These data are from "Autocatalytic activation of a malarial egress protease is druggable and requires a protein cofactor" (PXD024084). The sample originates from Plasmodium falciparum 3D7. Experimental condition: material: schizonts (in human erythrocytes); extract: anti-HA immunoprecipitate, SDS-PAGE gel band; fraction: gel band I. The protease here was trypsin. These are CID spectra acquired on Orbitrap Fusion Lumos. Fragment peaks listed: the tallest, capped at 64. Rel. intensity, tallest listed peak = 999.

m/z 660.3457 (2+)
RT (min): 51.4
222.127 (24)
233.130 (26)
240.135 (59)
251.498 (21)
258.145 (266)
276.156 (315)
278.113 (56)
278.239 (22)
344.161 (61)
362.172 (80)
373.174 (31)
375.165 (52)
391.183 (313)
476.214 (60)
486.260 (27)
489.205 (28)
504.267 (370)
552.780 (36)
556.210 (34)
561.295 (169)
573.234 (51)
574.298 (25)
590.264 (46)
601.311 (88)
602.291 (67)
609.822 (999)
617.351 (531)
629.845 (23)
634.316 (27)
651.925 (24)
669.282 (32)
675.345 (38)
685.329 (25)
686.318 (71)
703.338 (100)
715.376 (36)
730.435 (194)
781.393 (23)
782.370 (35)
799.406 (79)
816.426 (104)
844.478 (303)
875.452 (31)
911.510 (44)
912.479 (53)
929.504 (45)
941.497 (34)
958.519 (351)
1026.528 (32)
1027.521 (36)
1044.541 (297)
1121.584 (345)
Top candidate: TPYNNIILDEK
Estimated confidence: 99%
Mods: none
Chemical formula: C59H94N14O20
Monoisotopic mass: 1318.6769 Da
Precursor error: -0.0 ppm
Intensity explained: 91%
Bond coverage: 9 of 10
From protein: Merozoite surface protein MSA180 (PF3D7_1014100, Q8IJQ4)
Location: 1260-1270
Observed mass: 1318.677 Da
Termini: one end was not made by the enzyme
Residues whose order the peaks leave open: E10-K11
Identified fragments: y2-H2O = 258.145, y2 = 276.156, int(YN) = 278.113, b3-H2O = 344.161, b3 = 362.172, y3-H2O = 373.174, int(PYN) = 375.165, y3 = 391.183, b4 = 476.214, y4-H2O = 486.260, y4 = 504.267, y9-NH3++ = 552.780, y9++ = 561.295, b5-NH3 = 573.234, y10-NH3++ = 601.311, int(PYNNI) = 602.291, y10++ = 609.822, y5 = 617.351, a6 = 675.345, b6-H2O = 685.329, b6-NH3 = 686.318, b6 = 703.338, int(PYNNII) = 715.376, y6 = 730.435, b7-NH3 = 799.406, b7 = 816.426, y7 = 844.478, b8-NH3 = 912.479, b8 = 929.504, y8-NH3 = 941.497, y8 = 958.519, b9-H2O = 1026.528, b9 = 1044.541, y9 = 1121.584